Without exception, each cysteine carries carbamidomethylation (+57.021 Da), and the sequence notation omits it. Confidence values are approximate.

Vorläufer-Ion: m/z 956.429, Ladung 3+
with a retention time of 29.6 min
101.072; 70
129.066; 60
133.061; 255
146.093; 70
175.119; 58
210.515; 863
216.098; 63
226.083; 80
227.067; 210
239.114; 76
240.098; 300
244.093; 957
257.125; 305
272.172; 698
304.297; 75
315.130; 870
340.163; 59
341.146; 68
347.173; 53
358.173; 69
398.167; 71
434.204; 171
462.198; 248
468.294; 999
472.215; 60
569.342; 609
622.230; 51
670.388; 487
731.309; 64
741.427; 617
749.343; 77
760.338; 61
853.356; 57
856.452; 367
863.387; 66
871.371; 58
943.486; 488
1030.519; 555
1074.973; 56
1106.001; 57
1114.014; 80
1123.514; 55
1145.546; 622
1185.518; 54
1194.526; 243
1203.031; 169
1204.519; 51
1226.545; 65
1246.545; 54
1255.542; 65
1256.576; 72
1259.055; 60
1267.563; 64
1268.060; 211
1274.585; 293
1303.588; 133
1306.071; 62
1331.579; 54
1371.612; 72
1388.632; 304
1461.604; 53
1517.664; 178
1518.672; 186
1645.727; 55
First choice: LETKDQAFCKQENEDSSDATTPVPR isolated at M+1 (tentative); else LETKDQ(+0.98)AFCKQENEDSSDATTPVPR (doubtful); else LETKDQAFCKQ(+0.98)ENEDSSDATTPVPR (doubtful)
Protein match: Nuclear factor related to kappa-B-binding protein (NFRKB, Q6P4R8)
Position in protein: 479-503
Protein's organism: Homo sapiens
Precursor neutral mass: 2866.265 Da (M+1 peak)
What each peak is under the best match:
101.072; 70 [immonium Q]
129.066; 60 [unassigned]
133.061; 255 [unassigned]
146.093; 70 [unassigned]
175.119; 58 [y1]
210.515; 863 [unassigned]
216.098; 63 [internal-DQ-CO]
226.083; 80 [unassigned]
227.067; 210 [unassigned]
239.114; 76 [unassigned]
240.098; 300 [unassigned]
244.093; 957 [internal-DQ]
257.125; 305 [unassigned]
272.172; 698 [y2]
304.297; 75 [unassigned]
315.130; 870 [internal-DQA]
340.163; 59 [unassigned]
341.146; 68 [unassigned]
347.173; 53 [internal-QAF]
358.173; 69 [unassigned]
398.167; 71 [unassigned]
434.204; 171 [unassigned]
462.198; 248 [internal-DQAF]
468.294; 999 [y4]
472.215; 60 [unassigned]
569.342; 609 [y5]
622.230; 51 [unassigned]
670.388; 487 [y6]
731.309; 64 [unassigned]
741.427; 617 [y7]
749.343; 77 [unassigned]
760.338; 61 [unassigned]
853.356; 57 [unassigned]
856.452; 367 [y8]
863.387; 66 [unassigned]
871.371; 58 [unassigned]
943.486; 488 [y9]
1030.519; 555 [y10]
1074.973; 56 [unassigned]
1106.001; 57 [unassigned]
1114.014; 80 [unassigned]
1123.514; 55 [unassigned]
1145.546; 622 [y11]
1185.518; 54 [unassigned]
1194.526; 243 [unassigned]
1203.031; 169 [unassigned]
1204.519; 51 [unassigned]
1226.545; 65 [unassigned]
1246.545; 54 [unassigned]
1255.542; 65 [unassigned]
1256.576; 72 [y12-H2O]
1259.055; 60 [unassigned]
1267.563; 64 [unassigned]
1268.060; 211 [unassigned]
1274.585; 293 [y12]
1303.588; 133 [y23-H2O^2]
1306.071; 62 [unassigned]
1331.579; 54 [unassigned]
1371.612; 72 [y13-NH3]
1388.632; 304 [y13]
1461.604; 53 [unassigned]
1517.664; 178 [y14]
1518.672; 186 [y14 13C]
1645.727; 55 [y15]

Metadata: In terms of species, the sample is from Homo sapiens. Conditions of this sample: strain: U2OS; material: cells; method: Q Exactive HF; fraction: F2. Fragmentation type: HCD.